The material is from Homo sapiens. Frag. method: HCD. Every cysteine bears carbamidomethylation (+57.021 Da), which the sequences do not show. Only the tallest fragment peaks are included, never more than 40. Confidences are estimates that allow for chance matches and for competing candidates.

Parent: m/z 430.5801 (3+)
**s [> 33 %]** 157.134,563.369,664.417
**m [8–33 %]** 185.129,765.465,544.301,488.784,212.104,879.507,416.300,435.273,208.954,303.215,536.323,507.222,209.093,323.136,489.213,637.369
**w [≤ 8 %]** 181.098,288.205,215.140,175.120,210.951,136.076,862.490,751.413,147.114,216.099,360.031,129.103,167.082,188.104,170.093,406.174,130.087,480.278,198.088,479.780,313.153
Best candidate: ALEPNTTFLRK
Match probability: 0.99
Runners-up: none close
PTMs: none | Chemical formula: C58H96N16O17 | Theoretical neutral mass: 1288.7139 Da | Error: +3.5 ppm | Explained intensity: 70% | Backbone bonds with an ion: 9 of 10 | Protein match: Fanconi anemia group E protein (FANCE, Q9HB96) | Protein positions: 515-525 | Neutral mass: 1288.718 Da | Residues whose order the peaks leave open: A1-L2
Interpreted peaks: 147.114 = y1 | 303.215 = y2 | 416.300 = y3 | 563.369 = y4 | 664.417 = y5 | 765.465 = y6 | 879.507 = y7 | 488.784 = y8++ | 185.129 = b2 | 129.103 = y1-H2O | 130.087 = y1-NH3 | 862.490 = y7-NH3 | 479.780 = y8-H2O++ | 544.301 = y9-H2O++ | 157.134 = a2 | 188.104 = int. NT-CO | 198.088 = int. NT-H2O | 212.104 = int. PN | 216.099 = int. NT | 313.153 = int. PNT | 480.278 = y8-H2O++ 13C